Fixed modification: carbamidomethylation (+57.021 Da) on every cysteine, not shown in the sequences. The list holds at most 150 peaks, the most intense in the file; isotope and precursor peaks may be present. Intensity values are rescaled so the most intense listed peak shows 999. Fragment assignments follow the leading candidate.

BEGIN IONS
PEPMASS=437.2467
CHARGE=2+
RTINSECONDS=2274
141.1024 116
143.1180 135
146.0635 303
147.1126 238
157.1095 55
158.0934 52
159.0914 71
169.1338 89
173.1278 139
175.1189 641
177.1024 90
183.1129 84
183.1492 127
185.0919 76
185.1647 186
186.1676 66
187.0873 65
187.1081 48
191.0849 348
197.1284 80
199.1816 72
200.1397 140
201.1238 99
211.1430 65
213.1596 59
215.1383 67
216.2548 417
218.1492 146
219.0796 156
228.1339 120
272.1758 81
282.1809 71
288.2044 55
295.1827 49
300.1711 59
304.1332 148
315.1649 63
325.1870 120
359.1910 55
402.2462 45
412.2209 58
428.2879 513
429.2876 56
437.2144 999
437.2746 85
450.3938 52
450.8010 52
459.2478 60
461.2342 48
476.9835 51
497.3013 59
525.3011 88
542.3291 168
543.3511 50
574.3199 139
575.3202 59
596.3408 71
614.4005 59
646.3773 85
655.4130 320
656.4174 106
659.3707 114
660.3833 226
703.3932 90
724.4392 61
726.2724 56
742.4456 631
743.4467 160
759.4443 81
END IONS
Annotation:
y1 147.1126
a2 191.0849
y2-H2O 200.1397
y2-NH3 201.1238
y2 218.1492
b2 219.0796
int. PIA 282.1809
int. SLN 315.1649
int. LNP 325.1870
int. SLNP 412.2209
y4 428.2879
y4 M+1 429.2876
y5-NH3 525.3011
y5 542.3291
y6 655.4130
y6 M+1 656.4174
y7-H2O 724.4392
y7 742.4456
y7 M+1 743.4467
Top candidate: MSLNPIAK - very high
Chemical formula: C38H68N10O11S
Calculated mass: 872.4790 Da
Error: -0.1 ppm
Intensity explained: 37%
Protein's organism: Bos taurus
Observed mass: 872.479 Da
Order not shown by the fragments: P5-I6

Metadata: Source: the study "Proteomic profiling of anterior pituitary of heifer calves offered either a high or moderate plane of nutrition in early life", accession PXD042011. Organism: Bos taurus. Protease: trypsin. The peptide ions were fragmented by HCD; the mass spectrometer was Q Exactive HF.